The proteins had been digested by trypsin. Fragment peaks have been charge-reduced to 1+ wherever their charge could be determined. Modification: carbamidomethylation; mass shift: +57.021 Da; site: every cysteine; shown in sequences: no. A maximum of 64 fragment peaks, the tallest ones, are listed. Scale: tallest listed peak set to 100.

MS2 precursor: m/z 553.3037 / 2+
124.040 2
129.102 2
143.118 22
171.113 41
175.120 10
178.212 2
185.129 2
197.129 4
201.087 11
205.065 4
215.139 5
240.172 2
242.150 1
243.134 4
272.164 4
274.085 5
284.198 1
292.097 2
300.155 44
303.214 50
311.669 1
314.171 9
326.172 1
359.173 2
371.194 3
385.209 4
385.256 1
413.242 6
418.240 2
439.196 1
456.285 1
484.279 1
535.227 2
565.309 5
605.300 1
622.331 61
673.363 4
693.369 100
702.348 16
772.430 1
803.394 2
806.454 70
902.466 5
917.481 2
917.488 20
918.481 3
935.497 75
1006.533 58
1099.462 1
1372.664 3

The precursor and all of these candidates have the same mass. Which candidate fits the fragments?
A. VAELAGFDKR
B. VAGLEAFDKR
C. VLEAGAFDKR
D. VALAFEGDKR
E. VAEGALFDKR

Answer A: VAELAGFDKR. Matches among the b and y ions: 15 for A, 8 for B, 8 for C, 8 for D and 10 for E.

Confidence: 99%
Explained peaks:
- 175.120: y1+
- 303.214: y2+
- 418.240: y3+
- 565.309: y4+
- 622.331: y5+
- 311.669: y5++
- 693.369: y6+
- 806.454: y7+
- 935.497: y8+
- 1006.533: y9+
- 171.113: b2+
- 300.155: b3+
- 413.242: b4+
- 484.279: b5+
- 803.394: b8+
- 605.300: y5-NH3+
- 917.481: y8-H2O+
- 143.118: a2+
- 272.164: a3+
- 456.285: a5+
- 185.129: internal-LA
- 201.087: internal-AE
- 215.139: internal-EL-CO
- 242.150: internal-LAG
- 243.134: internal-EL
- 314.171: internal-AEL
- 371.194: internal-ELAG
- 385.209: internal-AELA